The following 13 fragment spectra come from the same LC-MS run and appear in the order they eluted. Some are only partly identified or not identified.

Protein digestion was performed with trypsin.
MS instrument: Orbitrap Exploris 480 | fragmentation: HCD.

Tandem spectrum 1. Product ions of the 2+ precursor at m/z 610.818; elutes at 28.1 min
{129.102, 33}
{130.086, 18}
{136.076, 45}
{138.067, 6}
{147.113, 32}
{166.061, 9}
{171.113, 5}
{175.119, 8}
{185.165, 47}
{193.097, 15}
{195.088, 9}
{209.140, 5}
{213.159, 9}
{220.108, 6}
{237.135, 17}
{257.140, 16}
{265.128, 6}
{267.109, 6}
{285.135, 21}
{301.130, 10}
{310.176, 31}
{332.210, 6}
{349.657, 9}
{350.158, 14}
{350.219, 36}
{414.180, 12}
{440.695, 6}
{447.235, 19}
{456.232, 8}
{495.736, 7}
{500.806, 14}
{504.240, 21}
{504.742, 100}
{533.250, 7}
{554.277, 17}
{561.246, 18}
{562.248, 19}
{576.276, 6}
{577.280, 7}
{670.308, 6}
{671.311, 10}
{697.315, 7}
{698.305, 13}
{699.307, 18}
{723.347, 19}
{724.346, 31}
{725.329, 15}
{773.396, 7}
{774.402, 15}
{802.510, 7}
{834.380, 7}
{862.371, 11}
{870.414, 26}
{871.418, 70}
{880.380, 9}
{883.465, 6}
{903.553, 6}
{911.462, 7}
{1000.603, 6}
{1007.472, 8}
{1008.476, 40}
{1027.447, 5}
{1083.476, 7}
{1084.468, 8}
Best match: IVHFFEHYK isolated at M+1 (99%)
Elemental formula: C61H82N14O13
Cleavages seen: 7 of 8
Precursor neutral mass: 1219.621 Da (M+1 peak)
Explained peaks: 129.102 -> y1-H2O | 130.086 -> y1-NH3 | 136.076 -> imm(Y) | 147.113 -> y1 | 185.165 -> a2 | 213.159 -> b2 | 310.176 -> y2 | 332.210 -> b3-H2O | 350.219 -> b3 | 414.180 -> internal FEH | 447.235 -> y3 | 504.240 -> y7++ | 504.742 -> y7++ 13C | 561.246 -> internal HFFE | 562.248 -> internal HFFE 13C | 576.276 -> y4 | 577.280 -> y4 13C | 723.347 -> y5 | 724.346 -> y5 13C | 773.396 -> b6 | 774.402 -> b6 13C | 870.414 -> y6 | 871.418 -> y6 13C | 1007.472 -> y7 | 1008.476 -> y7 13C

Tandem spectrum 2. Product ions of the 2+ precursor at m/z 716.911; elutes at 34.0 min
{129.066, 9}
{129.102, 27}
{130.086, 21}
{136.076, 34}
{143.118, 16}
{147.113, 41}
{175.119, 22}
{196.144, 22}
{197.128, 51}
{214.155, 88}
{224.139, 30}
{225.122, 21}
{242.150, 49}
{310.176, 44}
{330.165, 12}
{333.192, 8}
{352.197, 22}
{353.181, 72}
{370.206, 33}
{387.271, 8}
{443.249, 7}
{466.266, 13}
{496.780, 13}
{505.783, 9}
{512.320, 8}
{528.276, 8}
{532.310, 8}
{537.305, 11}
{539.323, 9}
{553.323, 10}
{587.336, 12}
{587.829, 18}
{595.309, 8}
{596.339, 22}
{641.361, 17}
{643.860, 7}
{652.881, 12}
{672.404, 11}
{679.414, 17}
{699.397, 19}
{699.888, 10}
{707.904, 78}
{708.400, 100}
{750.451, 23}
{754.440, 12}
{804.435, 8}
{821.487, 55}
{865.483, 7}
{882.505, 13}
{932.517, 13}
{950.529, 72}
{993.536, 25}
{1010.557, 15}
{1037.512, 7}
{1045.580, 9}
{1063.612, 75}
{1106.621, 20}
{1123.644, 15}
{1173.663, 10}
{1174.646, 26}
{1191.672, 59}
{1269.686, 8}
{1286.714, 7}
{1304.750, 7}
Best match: QLQLEAAK(me)NIYK (90%)
Elemental formula: C65H109N17O19
Cleavages seen: 11 of 11
Precursor neutral mass: 1431.807 Da
Explained peaks: 129.102 -> y1-H2O | 130.086 -> y1-NH3 | 136.076 -> imm(Y) | 147.113 -> y1 | 214.155 -> a2 | 224.139 -> b2-H2O | 225.122 -> b2-NH3 | 242.150 -> b2 | 310.176 -> y2 | 352.197 -> b3-H2O | 353.181 -> b3-NH3 | 370.206 -> b3 | 466.266 -> b4-NH3 | 496.780 -> b9-H2O++ | 505.783 -> b9++ | 532.310 -> y9++ | 537.305 -> y4 | 553.323 -> b10-H2O++ | 587.336 -> y10-H2O++ | 587.829 -> y10-NH3++ | 595.309 -> b5-NH3 | 596.339 -> y10++ | 643.860 -> b11++ | 652.881 -> y11++ | 679.414 -> y5 | 707.904 -> parent-H2O++ | 708.400 -> parent-NH3++ | 750.451 -> y6 | 821.487 -> y7 | 932.517 -> y8-H2O | 950.529 -> y8 | 993.536 -> b9-NH3 | 1010.557 -> b9 | 1063.612 -> y9 | 1106.621 -> b10-NH3 | 1123.644 -> b10 | 1173.663 -> y10-H2O | 1174.646 -> y10-NH3 | 1191.672 -> y10 | 1269.686 -> b11-NH3 | 1286.714 -> b11 | 1304.750 -> y11

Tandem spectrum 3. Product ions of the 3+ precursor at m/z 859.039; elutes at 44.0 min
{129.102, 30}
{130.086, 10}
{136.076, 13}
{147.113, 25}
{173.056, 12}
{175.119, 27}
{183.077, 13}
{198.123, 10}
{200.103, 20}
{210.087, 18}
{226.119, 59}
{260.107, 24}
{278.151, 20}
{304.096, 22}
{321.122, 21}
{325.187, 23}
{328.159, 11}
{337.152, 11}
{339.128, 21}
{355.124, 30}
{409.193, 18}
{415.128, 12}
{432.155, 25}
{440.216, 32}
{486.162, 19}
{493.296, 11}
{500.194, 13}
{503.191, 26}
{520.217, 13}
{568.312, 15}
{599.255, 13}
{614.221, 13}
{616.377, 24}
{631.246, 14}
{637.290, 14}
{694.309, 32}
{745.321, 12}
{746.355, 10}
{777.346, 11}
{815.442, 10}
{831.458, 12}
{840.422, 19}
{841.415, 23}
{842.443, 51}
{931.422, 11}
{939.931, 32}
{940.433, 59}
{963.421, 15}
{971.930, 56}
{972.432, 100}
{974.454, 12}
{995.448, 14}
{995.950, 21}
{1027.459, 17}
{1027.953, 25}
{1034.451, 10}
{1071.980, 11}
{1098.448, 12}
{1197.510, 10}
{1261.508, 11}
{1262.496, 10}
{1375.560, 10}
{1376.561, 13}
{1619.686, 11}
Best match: N(deam)GMQAQPQVDKNYEQM(ox)GPMMMK isolated at M+2 (90%)
Elemental formula: C105H169N29O36S5
Cleavages seen: 13 of 21
Precursor neutral mass: 2574.095 Da (M+2 peak)
Explained peaks: 129.102 -> y1-H2O | 130.086 -> y1-NH3 | 136.076 -> imm(Y) | 147.113 -> y1 | 173.056 -> b2 | 278.151 -> y2 | 304.096 -> b3 | 325.187 -> internal PQV | 328.159 -> internal QAQ | 409.193 -> y3 | 415.128 -> b4-NH3 | 432.155 -> b4 | 440.216 -> internal PQVD | 486.162 -> b5-NH3 | 503.191 -> b5 | 568.312 -> internal PQVDK | 614.221 -> b6-NH3 | 631.246 -> b6 | 637.290 -> y5 | 694.309 -> y6 | 777.346 -> y7-CH4SO | 939.931 -> y16-CH4SO++ | 940.433 -> y16-CH4SO++ 13C | 963.421 -> y16-NH3++ | 971.930 -> y16++ | 972.432 -> y16++ 13C | 1027.459 -> y17-NH3++ | 1027.953 -> y17-NH3++ 13C | 1034.451 -> y9-CH4SO | 1098.448 -> y9 | 1197.510 -> y10-CH4SO | 1261.508 -> y10 | 1375.560 -> y11 | 1376.561 -> y11 13C

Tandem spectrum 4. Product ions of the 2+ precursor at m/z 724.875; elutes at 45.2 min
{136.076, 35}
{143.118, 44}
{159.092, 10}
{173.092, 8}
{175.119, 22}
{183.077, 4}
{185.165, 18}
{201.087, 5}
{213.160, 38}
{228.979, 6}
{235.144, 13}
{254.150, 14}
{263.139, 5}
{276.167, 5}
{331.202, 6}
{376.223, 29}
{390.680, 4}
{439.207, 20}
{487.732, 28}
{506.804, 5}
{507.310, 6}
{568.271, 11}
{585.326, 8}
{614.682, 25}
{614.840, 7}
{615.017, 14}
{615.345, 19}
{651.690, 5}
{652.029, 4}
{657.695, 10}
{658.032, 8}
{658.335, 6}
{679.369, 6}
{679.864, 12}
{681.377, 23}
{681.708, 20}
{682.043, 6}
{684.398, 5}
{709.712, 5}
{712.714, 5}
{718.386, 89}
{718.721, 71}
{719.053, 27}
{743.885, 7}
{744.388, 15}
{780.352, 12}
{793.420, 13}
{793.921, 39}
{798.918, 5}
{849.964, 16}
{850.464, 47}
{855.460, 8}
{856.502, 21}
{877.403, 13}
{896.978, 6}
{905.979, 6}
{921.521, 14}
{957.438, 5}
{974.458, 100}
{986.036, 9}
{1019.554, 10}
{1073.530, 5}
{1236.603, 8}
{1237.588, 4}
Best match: LVYVPPP(ox)DFETR (40%)
Precursor neutral mass: 1447.735 Da
Explained peaks: 136.076 -> imm(Y) | 175.119 -> y1 | 185.165 -> a2 | 213.160 -> b2 | 276.167 -> y2 | 376.223 -> b3 | 390.680 -> y6++ | 439.207 -> y7++ | 487.732 -> y8++ | 780.352 -> y6 | 877.403 -> y7 | 957.438 -> y8-NH3 | 974.458 -> y8 | 1073.530 -> y9

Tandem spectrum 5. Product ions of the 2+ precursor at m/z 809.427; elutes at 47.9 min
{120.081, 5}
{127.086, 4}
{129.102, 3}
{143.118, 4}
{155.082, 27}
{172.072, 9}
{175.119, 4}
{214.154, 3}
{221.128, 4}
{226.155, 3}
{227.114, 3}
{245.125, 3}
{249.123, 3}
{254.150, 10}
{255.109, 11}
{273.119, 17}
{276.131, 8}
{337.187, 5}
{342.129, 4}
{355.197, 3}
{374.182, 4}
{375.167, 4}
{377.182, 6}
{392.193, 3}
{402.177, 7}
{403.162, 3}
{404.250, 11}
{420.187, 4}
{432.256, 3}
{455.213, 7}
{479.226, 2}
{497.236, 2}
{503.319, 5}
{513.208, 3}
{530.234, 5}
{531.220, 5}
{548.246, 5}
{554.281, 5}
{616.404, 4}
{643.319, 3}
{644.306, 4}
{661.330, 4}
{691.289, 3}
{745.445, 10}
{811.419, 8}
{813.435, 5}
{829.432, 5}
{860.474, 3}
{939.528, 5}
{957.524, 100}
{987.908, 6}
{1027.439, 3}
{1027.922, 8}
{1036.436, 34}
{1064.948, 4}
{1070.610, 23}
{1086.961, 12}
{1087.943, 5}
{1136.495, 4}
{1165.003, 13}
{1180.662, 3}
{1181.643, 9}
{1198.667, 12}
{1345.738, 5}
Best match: GNTFQIPDELVK(me)DK (50%); alternatively GNTFQIPDELVKD(me)K (30%); alternatively GNTFQIPDELVKDK(me) (5%)
Precursor neutral mass: 1616.839 Da
Explained peaks (top candidate): 120.081 -> imm(F) | 129.102 -> y1-H2O | 172.072 -> b2 | 221.128 -> internal TF-CO | 245.125 -> a3 | 249.123 -> internal TF | 255.109 -> b3-H2O | 273.119 -> b3 | 342.129 -> internal PDE | 377.182 -> internal TFQ | 392.193 -> a4 | 402.177 -> b4-H2O | 403.162 -> b4-NH3 | 404.250 -> y3 | 420.187 -> b4 | 455.213 -> internal IPDE | 503.319 -> y4 | 530.234 -> b5-H2O | 531.220 -> b5-NH3 | 548.246 -> b5 | 554.281 -> internal PDELV | 616.404 -> y5 | 643.319 -> b6-H2O | 644.306 -> b6-NH3 | 661.330 -> b6 | 745.445 -> y6 | 860.474 -> y7 | 957.524 -> y8 | 1070.610 -> y9 | 1180.662 -> y10-H2O | 1181.643 -> y10-NH3 | 1198.667 -> y10 | 1345.738 -> y11

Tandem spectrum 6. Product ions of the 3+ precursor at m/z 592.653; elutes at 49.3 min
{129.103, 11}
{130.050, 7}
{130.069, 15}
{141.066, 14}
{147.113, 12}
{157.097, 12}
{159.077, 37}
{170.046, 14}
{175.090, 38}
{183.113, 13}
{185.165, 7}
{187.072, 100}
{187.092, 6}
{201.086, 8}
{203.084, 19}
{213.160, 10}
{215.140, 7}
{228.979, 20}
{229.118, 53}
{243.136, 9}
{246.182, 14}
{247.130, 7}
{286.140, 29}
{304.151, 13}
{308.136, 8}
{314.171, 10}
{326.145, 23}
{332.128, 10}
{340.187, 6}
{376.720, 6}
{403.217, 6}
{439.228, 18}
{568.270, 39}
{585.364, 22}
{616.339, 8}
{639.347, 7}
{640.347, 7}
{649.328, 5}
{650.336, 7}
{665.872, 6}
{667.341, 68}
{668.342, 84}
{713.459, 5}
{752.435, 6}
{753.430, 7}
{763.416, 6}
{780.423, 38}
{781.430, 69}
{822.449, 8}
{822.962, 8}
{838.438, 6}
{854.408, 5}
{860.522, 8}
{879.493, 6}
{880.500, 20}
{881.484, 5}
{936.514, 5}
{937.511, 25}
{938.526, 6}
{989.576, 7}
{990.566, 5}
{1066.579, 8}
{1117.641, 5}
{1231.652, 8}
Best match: MAELVNQEFKPLEVK isolated at M+1 (99%)
Elemental formula: C80H131N19O24S
Cleavages seen: 12 of 14
Precursor neutral mass: 1774.937 Da (M+1 peak)
Explained peaks: 129.103 -> y1-H2O | 147.113 -> y1 | 175.090 -> a2 | 203.084 -> b2 | 246.182 -> y2 | 332.128 -> b3 | 585.364 -> y5 | 616.339 -> y10++ | 665.872 -> y11++ | 713.459 -> y6 | 822.449 -> y14++ | 860.522 -> y7 | 989.576 -> y8 | 1117.641 -> y9 | 1231.652 -> y10

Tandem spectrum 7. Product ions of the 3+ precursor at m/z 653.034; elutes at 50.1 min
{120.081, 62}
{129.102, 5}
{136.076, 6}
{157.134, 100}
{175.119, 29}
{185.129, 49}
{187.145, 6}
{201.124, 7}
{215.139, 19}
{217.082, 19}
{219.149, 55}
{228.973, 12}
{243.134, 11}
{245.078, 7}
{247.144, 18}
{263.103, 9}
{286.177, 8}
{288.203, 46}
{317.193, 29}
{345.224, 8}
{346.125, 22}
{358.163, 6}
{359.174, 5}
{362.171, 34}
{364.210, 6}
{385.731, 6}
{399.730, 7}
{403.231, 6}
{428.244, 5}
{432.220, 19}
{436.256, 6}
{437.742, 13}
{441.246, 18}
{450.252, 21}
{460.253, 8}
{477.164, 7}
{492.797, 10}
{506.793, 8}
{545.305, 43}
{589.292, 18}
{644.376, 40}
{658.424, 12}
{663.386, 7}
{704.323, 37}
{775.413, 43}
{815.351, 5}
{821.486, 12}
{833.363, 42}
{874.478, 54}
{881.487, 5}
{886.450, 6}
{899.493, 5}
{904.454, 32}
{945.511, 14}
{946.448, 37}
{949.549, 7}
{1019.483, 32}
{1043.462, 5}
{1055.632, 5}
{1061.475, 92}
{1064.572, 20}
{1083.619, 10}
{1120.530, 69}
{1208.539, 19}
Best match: unassigned
Precursor neutral mass: 1956.080 Da

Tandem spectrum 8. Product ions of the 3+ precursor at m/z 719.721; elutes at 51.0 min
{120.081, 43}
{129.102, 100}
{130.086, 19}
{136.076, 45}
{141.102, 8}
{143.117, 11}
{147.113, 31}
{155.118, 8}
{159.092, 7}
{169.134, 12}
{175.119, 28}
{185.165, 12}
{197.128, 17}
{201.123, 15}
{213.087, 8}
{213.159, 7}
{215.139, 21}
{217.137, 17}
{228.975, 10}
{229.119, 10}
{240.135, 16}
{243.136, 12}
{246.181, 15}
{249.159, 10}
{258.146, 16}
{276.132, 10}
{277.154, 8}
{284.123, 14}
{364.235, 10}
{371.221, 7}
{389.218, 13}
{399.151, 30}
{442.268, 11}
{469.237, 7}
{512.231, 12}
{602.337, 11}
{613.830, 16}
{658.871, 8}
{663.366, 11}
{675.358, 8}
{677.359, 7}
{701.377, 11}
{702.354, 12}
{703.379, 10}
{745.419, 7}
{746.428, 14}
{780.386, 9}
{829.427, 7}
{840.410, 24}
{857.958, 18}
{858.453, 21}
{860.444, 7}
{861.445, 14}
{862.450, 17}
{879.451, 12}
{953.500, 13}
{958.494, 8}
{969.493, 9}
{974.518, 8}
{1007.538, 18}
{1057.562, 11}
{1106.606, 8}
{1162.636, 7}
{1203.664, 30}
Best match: KEIAPDADIPVKVEEFEVK isolated at M+1 (99%)
Elemental formula: C98H158N22O32
Cleavages seen: 10 of 18
Precursor neutral mass: 2156.141 Da (M+1 peak)
Explained peaks: 120.081 -> imm(F) | 129.102 -> y1-H2O | 130.086 -> y1-NH3 | 147.113 -> y1 | 240.135 -> b2-H2O | 246.181 -> y2 | 258.146 -> b2 | 284.123 -> internal APD | 399.151 -> internal PDAD | 442.268 -> b4 | 602.337 -> y10++ | 658.871 -> y11++ | 780.386 -> y6 | 840.410 -> b8 | 857.958 -> y15++ | 858.453 -> y15++ 13C | 861.445 -> y7-H2O | 862.450 -> y7-H2O 13C | 879.451 -> y7 | 953.500 -> b9 | 1007.538 -> y8 | 1106.606 -> y9 | 1203.664 -> y10

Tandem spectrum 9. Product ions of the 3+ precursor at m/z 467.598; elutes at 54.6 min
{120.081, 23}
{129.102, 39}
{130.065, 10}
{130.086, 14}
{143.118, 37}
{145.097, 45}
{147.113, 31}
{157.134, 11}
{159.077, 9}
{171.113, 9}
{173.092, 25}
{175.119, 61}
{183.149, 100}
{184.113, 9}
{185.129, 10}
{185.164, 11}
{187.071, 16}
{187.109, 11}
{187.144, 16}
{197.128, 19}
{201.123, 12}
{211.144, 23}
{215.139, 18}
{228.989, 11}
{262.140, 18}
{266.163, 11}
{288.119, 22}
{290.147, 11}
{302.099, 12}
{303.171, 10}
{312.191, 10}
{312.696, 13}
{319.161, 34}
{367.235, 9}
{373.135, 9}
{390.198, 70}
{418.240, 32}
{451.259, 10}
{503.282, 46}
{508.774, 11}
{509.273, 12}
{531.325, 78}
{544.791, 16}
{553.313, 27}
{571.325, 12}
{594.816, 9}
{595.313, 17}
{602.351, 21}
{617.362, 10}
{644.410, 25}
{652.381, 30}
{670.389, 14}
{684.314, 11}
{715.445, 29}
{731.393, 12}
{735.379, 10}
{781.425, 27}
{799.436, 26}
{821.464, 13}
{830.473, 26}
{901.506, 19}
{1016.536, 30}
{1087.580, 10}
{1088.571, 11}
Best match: EIK(me)WVEVLAGDK (65%); alternatively E(me)IKWVEVLAGDK (20%)
Precursor neutral mass: 1399.772 Da
Explained peaks (top candidate): 129.102 -> y1-H2O | 130.086 -> y1-NH3 | 147.113 -> y1 | 215.139 -> a2 | 262.140 -> y2 | 319.161 -> y3 | 367.235 -> b3-H2O | 390.198 -> y4 | 503.282 -> y5 | 508.774 -> y9++ | 509.273 -> y9++ 13C | 553.313 -> b4-H2O | 571.325 -> b4 | 602.351 -> y6 | 652.381 -> b5-H2O | 670.389 -> b5 | 731.393 -> y7 | 781.425 -> b6-H2O | 799.436 -> b6 | 1016.536 -> y9

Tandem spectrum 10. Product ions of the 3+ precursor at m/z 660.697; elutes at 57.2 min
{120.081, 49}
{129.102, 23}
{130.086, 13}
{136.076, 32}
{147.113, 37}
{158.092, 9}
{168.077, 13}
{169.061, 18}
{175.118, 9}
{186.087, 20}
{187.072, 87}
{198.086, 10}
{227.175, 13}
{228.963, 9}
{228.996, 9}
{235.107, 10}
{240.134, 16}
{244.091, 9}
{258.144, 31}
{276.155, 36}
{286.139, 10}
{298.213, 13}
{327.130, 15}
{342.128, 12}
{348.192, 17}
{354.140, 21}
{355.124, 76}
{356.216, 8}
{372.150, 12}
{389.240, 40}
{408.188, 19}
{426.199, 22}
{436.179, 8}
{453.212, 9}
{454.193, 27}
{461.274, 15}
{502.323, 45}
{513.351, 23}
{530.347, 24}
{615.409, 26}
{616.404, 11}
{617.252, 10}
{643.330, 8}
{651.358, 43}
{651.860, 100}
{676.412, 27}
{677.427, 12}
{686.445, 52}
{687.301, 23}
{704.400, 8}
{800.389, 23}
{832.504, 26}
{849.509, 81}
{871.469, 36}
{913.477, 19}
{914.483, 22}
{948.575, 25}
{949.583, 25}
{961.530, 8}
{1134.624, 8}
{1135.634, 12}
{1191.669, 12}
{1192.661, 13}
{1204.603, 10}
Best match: RLFLPEDFEGVYPLRK isolated at M+1 (99%)
Elemental formula: C94H143N23O24
Cleavages seen: 7 of 15
Precursor neutral mass: 1979.069 Da (M+1 peak)
Explained peaks: 120.081 -> imm(F) | 129.102 -> y1-H2O | 130.086 -> y1-NH3 | 136.076 -> imm(Y) | 147.113 -> y1 | 513.351 -> y4 | 530.347 -> b4 | 643.330 -> b11-H2O++ | 676.412 -> y5 | 832.504 -> y7 | 871.469 -> b7 | 1204.603 -> b10

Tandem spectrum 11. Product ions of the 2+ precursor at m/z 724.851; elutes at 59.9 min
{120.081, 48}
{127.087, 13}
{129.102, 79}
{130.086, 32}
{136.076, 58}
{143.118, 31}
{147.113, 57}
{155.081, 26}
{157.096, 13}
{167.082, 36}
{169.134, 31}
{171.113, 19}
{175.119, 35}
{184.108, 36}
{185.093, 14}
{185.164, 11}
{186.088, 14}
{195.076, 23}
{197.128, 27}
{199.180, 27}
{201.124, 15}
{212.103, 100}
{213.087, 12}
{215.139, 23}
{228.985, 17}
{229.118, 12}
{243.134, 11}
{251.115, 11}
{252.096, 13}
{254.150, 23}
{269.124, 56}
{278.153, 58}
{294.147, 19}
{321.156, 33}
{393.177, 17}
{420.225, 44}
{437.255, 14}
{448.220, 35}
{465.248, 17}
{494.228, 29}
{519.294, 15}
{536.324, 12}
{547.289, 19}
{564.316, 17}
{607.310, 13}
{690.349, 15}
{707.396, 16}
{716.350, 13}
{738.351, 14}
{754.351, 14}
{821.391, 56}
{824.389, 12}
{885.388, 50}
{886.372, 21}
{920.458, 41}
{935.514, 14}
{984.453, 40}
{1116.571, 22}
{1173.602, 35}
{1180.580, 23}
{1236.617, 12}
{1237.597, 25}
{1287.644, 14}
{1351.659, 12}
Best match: PNGPVVMM(ox)ITDMK (65%); alternatively PNGPVVM(ox)MITDMK (30%)
Precursor neutral mass: 1447.687 Da
Explained peaks (top candidate): 127.087 -> internal GP-CO | 129.102 -> y1-H2O | 130.086 -> y1-NH3 | 147.113 -> y1 | 155.081 -> internal GP | 169.134 -> internal PV-CO | 184.108 -> a2 | 195.076 -> b2-NH3 | 197.128 -> internal PV | 212.103 -> b2 | 215.139 -> internal IT | 251.115 -> b3-H2O | 252.096 -> b3-NH3 | 254.150 -> internal GPV | 269.124 -> b3 | 278.153 -> y2 | 393.177 -> y3 | 448.220 -> b5-NH3 | 465.248 -> b5 | 494.228 -> y4 | 547.289 -> b6-NH3 | 564.316 -> b6 | 607.310 -> y5 | 690.349 -> y6-CH4SO | 754.351 -> y6 | 821.391 -> y7-CH4SO | 824.389 -> b8-H2O | 885.388 -> y7 | 920.458 -> y8-CH4SO | 984.453 -> y8 | 1173.602 -> y11-CH4SO | 1180.580 -> y10 | 1237.597 -> y11 | 1287.644 -> y12-CH4SO

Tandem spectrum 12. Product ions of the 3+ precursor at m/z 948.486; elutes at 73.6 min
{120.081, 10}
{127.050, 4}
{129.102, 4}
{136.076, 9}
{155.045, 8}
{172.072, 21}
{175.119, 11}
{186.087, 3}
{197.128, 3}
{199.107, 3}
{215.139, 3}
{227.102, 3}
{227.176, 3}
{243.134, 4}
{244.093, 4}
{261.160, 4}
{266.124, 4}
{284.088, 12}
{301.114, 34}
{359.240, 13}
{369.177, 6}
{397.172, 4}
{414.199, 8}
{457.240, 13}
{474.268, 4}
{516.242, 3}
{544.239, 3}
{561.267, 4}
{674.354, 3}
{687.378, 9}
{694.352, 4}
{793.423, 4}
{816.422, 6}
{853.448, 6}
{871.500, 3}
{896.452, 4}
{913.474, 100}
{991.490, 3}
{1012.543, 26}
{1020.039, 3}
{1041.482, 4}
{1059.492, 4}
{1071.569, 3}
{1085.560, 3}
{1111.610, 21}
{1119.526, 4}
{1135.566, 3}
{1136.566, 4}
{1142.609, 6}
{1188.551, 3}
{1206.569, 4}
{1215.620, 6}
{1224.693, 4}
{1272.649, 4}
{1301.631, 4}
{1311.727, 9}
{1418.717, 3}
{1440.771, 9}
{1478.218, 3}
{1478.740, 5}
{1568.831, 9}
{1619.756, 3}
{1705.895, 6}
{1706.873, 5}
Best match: no confident match
Precursor neutral mass: 2842.436 Da

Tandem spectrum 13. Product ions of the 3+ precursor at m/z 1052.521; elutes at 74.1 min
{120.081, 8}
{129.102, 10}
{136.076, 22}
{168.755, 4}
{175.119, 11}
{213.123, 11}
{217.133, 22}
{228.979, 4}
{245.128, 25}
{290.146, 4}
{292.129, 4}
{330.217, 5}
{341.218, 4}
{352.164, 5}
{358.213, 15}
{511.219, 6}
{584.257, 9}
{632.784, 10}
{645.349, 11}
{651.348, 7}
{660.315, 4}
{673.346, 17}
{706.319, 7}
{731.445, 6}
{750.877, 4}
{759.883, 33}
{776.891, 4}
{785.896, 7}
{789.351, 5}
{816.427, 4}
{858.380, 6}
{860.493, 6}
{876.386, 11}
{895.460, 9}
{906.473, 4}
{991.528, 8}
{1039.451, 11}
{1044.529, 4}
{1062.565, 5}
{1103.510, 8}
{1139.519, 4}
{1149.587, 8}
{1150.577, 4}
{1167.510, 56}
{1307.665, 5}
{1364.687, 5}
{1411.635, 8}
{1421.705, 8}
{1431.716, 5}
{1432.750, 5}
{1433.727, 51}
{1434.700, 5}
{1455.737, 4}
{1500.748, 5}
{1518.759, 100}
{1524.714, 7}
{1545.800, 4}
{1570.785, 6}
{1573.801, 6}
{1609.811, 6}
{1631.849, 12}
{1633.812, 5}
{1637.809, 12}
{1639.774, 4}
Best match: RLMGADETYQ(deam)PFIIPGGGTSAMESVASVLR isolated at M+1 (65%); alternatively RLMGADETYQPFIIPGGGTSAMESVASVLR isolated at M+2 (25%)
Precursor neutral mass: 3154.541 Da (M+1 peak)
Explained peaks (top candidate): 120.081 -> imm(F) | 136.076 -> imm(Y) | 175.119 -> y1 | 358.213 -> internal PFI | 731.445 -> y7 | 750.877 -> y16-H2O++ | 759.883 -> y16++ | 816.427 -> y17++ | 860.493 -> y8 | 991.528 -> y9 | 1062.565 -> y10 | 1149.587 -> y11 | 1307.665 -> y13 | 1364.687 -> y14 | 1421.705 -> y15 | 1500.748 -> y16-H2O | 1518.759 -> y16 | 1631.849 -> y17